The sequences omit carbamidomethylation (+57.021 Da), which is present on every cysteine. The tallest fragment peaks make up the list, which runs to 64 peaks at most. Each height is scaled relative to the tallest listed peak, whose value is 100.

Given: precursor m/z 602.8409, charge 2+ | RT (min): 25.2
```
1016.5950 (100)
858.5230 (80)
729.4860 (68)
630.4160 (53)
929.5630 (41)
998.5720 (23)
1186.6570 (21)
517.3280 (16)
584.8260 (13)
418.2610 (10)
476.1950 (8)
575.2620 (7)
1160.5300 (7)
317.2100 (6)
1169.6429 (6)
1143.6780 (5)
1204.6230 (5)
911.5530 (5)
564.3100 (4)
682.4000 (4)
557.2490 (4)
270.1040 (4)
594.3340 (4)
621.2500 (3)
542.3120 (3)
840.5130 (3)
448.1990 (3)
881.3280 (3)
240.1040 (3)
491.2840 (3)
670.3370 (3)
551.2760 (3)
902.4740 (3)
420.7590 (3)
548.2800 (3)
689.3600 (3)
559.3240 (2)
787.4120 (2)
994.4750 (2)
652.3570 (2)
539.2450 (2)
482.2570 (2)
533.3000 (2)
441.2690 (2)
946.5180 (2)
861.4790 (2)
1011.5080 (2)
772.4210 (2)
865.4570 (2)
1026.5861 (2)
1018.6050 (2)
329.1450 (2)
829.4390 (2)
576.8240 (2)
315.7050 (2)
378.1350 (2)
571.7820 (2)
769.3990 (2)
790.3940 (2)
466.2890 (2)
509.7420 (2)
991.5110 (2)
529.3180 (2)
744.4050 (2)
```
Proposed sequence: STSAEVLVTGIK
How sure: near certain, 99%
Alternative assignments: none close
Modified residues: none
Formula: C52H93N13O19
Calculated monoisotopic mass: 1203.6711 Da
Mass error: -3.2 ppm
Matched intensity: 76%
Bonds covered: 9 of 11
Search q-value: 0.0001
Protein: ATP synthase subunit beta (PDIGIT_LOCUS4140, A0A9W4U8R2)
Position in protein: 164-175
Taxon: Periconia digitata
Identified fragments: 317.21 y3; 418.26 y4; 517.33 y5; 630.42 y6; 315.71 y6(2+); 729.49 y7; 858.52 y8; 929.56 y9; 1016.60 y10; 559.32 y11(2+); 476.20 b5; 575.26 b6; 787.41 b8; 840.51 y8-H2O; 420.76 y8-H2O(2+); 911.55 y9-H2O; 998.57 y10-H2O; 329.15 b4-H2O; 557.25 b6-H2O; 670.34 b7-H2O; 769.40 b8-H2O; 448.20 a5; 594.33 p-NH3(2+); 441.27 internal EVLV

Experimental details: Derived from Periconia digitata. Recorded for this sample: strain: Y3 (CNCM I-4278); material: mycelium. Protein cleavage by trypsin. Instrument | timsTOF Pro.